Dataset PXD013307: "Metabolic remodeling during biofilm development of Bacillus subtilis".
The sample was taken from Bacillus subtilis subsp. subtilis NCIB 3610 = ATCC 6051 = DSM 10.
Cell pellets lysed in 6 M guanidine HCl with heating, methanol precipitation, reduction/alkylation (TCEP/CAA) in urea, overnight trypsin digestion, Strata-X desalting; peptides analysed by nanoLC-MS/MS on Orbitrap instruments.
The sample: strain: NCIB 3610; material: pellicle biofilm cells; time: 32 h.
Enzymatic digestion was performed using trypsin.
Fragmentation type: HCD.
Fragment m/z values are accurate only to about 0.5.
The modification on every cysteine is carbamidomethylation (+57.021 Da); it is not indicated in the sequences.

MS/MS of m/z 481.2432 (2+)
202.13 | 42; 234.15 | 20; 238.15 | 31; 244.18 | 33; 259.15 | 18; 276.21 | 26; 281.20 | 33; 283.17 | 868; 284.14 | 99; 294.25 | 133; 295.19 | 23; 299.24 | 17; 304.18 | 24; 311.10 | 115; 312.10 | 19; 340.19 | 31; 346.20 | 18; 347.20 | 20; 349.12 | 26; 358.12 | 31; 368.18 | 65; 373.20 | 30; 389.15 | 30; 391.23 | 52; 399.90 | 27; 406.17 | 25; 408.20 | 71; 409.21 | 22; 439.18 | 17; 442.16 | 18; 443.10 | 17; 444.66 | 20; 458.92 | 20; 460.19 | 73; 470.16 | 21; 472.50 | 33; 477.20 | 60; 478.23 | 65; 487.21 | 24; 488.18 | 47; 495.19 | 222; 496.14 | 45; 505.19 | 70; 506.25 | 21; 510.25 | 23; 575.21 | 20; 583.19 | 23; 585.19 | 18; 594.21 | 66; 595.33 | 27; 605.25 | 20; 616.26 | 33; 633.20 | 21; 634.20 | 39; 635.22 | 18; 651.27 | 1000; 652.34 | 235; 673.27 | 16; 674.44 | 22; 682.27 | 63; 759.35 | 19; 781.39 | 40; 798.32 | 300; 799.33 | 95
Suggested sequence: YFGVSNFK (confidence 0.99)
Modified residues: none
Chemical formula: C47H64N10O12
Monoisotopic mass: 960.4705 Da
Explained intensity: 73%
Backbone bonds with an ion: 6 of 7
Species: Bacillus subtilis
Stretches of unproven order: F7-K8
Ion assignments:
m/z 651.27: y6
m/z 283.17: a2
m/z 798.32: y7
m/z 652.34: y6 isotope
m/z 495.19: y4
m/z 294.25: y2
m/z 311.10: b2
m/z 799.33: y7 isotope
m/z 408.20: y3
m/z 594.21: y5
m/z 368.18: b3
m/z 478.23: y4-NH3
m/z 477.20: y4-H2O
m/z 496.14: y4 isotope
m/z 781.39: y7-NH3
m/z 340.19: a3
m/z 595.33: y5 isotope
m/z 276.21: y2-H2O
m/z 409.21: y3 isotope
m/z 633.20: y6-H2O